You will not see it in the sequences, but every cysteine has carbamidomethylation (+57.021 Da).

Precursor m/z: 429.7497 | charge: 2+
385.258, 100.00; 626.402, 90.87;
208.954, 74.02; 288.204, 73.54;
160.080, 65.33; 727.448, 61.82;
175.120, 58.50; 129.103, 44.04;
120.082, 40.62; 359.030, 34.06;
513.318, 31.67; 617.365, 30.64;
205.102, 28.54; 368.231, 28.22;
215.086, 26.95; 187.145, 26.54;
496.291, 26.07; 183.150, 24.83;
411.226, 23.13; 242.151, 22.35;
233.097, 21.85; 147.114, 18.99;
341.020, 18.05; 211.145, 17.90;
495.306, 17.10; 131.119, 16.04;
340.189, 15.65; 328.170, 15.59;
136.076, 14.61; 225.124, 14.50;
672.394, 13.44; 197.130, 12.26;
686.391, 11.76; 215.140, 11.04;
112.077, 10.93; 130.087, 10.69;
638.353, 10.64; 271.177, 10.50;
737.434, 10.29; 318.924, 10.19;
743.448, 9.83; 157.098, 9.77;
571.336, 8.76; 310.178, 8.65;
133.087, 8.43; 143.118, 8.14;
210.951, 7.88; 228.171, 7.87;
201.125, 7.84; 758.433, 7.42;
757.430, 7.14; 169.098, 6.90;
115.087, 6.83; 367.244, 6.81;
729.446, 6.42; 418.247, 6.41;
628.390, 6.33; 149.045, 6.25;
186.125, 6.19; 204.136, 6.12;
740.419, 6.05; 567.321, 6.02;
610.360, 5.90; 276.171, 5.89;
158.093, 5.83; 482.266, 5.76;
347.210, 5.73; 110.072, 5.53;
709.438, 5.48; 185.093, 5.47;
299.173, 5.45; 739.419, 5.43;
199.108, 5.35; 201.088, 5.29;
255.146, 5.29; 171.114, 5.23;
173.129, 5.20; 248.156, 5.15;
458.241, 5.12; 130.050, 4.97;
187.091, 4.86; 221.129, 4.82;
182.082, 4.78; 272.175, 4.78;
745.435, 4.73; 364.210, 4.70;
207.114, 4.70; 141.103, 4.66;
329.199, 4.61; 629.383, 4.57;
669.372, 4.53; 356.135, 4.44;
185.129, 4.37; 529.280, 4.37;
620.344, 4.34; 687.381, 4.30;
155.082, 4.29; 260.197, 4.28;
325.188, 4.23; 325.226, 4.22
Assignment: MTLQPLR
Confidence: 99%
Elemental formula: C37H67N11O10S | Calculated mass: 857.4793 Da | Precursor error: +6.4 ppm | Share of listed intensity explained: 39% | Bond coverage: 6 of 6 | From protein: Extracellular matrix organizing protein FRAS1 (FRAS1, Q86XX4) | Protein positions: 1961-1967 | Species: Homo sapiens | Stretches of unproven order: none
Ions assigned: 175.120 y1, 288.204 y2, 385.258 y3, 513.318 y4, 626.402 y5, 727.448 y6, 233.097 b2, 158.093 y1-NH3, 271.177 y2-NH3, 367.244 y3-H2O, 368.231 y3-NH3, 495.306 y4-H2O, 496.291 y4-NH3, 709.438 y6-H2O, 215.086 b2-H2O, 328.170 b3-H2O, 205.102 a2

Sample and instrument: Species of origin: Homo sapiens. The peptides come from proteins digested with trypsin. The peptide ions were fragmented by HCD.